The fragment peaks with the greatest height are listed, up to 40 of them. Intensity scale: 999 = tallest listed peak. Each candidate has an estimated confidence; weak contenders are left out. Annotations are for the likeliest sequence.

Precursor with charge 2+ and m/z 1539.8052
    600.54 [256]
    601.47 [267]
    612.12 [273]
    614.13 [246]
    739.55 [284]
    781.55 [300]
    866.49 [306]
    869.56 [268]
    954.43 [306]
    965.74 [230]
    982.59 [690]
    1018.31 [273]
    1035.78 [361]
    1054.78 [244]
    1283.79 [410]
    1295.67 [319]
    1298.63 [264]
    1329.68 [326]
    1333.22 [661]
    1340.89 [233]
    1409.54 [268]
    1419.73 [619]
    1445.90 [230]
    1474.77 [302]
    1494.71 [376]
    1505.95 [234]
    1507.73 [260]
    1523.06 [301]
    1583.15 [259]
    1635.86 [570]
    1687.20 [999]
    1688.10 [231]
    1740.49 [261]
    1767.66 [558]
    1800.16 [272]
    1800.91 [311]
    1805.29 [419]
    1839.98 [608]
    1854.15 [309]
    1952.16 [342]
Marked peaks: -
Top candidate: unidentified

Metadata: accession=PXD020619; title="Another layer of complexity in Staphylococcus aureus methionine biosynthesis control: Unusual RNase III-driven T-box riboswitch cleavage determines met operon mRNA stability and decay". The sample under study is from Staphylococcus aureus subsp. aureus str. Newman. Proteins were subjected to digestion with trypsin. Ion dissociation was performed by CID. The fragment scans are low resolution (about ±0.5 m/z).